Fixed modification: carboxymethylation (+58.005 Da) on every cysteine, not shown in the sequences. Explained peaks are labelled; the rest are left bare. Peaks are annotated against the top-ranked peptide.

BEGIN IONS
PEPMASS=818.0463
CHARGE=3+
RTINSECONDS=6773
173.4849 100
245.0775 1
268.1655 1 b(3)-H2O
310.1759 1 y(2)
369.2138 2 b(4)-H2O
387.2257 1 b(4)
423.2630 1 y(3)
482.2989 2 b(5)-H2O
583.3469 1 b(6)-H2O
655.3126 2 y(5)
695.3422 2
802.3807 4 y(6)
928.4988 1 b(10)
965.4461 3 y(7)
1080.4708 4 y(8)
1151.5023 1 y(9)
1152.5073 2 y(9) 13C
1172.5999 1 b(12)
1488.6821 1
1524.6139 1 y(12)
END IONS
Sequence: ATLTITGAQAEDEADYFCALYK (confidence 90%)
Modifications: only the fixed ones | Elemental formula: C108H162N24O39S | Precursor mass error: +0.8 ppm | Intensity explained: 22% | Bond coverage: 10 of 21 | Stretches of unproven order: A1-T4, I5-A10, E11-D12, C18-A19, Y21-K22

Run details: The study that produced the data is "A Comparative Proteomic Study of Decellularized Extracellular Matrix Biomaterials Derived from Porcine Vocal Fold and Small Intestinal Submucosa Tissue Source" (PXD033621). Sample from Sus scrofa. Sample details: material: vocal fold; treatment: native (not decellularized). The proteins had been digested by trypsin. The data come from Orbitrap Fusion.